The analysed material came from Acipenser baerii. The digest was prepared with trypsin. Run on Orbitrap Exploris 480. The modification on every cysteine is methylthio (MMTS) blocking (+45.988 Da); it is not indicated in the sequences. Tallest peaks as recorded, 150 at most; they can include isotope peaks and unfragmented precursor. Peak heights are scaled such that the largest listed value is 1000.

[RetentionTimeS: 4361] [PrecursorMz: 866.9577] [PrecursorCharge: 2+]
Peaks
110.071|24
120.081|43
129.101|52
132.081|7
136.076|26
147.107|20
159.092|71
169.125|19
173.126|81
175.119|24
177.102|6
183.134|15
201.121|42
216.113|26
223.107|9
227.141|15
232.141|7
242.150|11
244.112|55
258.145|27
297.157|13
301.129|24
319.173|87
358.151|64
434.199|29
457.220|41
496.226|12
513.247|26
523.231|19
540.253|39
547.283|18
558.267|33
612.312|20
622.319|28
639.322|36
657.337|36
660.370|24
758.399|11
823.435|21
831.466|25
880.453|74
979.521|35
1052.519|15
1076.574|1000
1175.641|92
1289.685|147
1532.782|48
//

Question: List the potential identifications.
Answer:
* TVGWNVPVGYLIDSGR 99%

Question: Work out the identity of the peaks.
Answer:
mz,ion
175.119,y(1)
232.141,y(2)
319.173,y(3)
434.199,y(4)
547.283,y(5)
660.370,y(6)
823.435,y(7)
880.453,y(8)
979.521,y(9)
1076.574,y(10)
1175.641,y(11)
1289.685,y(12)
1532.782,y(14)
201.121,b(2)
258.145,b(3)
558.267,b(5)
657.337,b(6)
540.253,b(5)-H2O
639.322,b(6)-H2O
301.129,internal WN
358.151,internal GWN
457.220,internal VGWN
136.076,immonium Y
159.092,immonium W

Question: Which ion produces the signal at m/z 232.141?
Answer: That peak, m/z 232.141, is y(2): the last 2 residues (GR), charge 1+.